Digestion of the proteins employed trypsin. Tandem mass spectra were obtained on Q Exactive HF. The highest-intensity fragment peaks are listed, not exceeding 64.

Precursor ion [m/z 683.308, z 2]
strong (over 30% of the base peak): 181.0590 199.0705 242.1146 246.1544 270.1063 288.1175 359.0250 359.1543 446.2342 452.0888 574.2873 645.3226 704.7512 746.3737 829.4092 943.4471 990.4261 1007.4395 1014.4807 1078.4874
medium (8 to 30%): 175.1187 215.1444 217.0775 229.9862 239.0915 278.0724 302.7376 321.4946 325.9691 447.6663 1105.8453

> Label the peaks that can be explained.
y7 at 746.3737, y6 at 645.3226, y9-64 at 943.4471, b3-18 at 270.1063, y2 at 246.1544, b3 at 288.1175, y8-64 at 829.4092, y9 at 1007.4395, b4 at 359.1543, y4 at 446.2342, y5 at 574.2873, y10 at 1078.4874, b2-18 at 199.0705, y9-17 at 990.4261, b2 at 217.0775, y1 at 175.1187

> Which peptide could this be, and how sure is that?
  (+42.01)-SSAANM(+15.99)TAQAEAR (confident)

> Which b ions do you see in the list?
b2, b3 and b4.

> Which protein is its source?
Selenoprotein O (CHLRE_02g108250v5, A0A2K3E2T3), residues 2 to 14.

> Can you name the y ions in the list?
y1, y2, y4, y5, y6, y7, y9 and y10.